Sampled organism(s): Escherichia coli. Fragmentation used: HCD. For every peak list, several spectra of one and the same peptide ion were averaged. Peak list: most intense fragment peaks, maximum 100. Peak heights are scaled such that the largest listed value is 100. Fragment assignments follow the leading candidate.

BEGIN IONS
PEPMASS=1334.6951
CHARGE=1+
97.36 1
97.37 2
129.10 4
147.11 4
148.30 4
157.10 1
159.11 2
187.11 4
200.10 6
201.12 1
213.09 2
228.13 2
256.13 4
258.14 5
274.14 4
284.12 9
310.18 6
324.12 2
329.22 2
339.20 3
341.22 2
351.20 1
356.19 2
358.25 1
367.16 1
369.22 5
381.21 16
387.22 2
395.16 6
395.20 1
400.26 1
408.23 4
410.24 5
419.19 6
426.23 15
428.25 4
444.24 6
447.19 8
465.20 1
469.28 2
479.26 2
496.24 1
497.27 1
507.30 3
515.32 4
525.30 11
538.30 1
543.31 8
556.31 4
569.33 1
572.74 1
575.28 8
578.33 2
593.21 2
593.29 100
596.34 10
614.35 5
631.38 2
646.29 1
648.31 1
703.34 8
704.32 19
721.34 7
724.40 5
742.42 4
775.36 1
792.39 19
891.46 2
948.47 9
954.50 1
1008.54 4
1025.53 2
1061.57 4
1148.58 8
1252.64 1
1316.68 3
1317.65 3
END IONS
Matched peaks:
- 147.11: y1 +K
- 310.18: y2 +Y
- 381.21: y3 +A
- 496.24: y4 +D
- 593.29: y5 +P
- 721.34: y6 +Q
- 792.39: y7 +A
- 891.46: y8 +V
- 948.47: y9 +G
- 1061.57: y10 +L
- 1148.58: y11 +S
- 187.11: b2 +SV
- 274.14: b3 +S
- 387.22: b4 +L
- 444.24: b5 +G
- 543.31: b6 +V
- 614.35: b7 +A
- 742.42: b8 +Q
- 954.50: b10 +PD
- 1025.53: b11 +A
- 129.10: y1-H2O
- 703.34: y6-H2O
- 704.32: y6-NH3
- 775.36: y7-NH3
- 525.30: b6-H2O
- 596.34: b7-H2O
- 724.40: b8-H2O
- 159.11: a2
- 515.32: a6
- 1316.68: precursor-H2O
- 1317.65: precursor-NH3
- 157.10: int. GV
- 200.10: int. AQ
- 201.12: int. SL
- 213.09: int. PD
- 228.13: int. GVA
- 258.14: int. SLG
- 284.12: int. PDA
- 341.22: int. LGVA
- 356.19: int. GVAQ
- 447.19: int. PDAY
Peptide: SVSLGVAQPDAYK 99%
PTMs: none | Molecular formula: C59H95N15O20 | Intensity explained: 75% | Bonds covered: 11 of 12 | Protein: Uncharacterized protein YggE (yggE, P0ADS6) | Location: 142-154 | Taxon: Escherichia coli | Order not fixed by the main ion series: S1-V2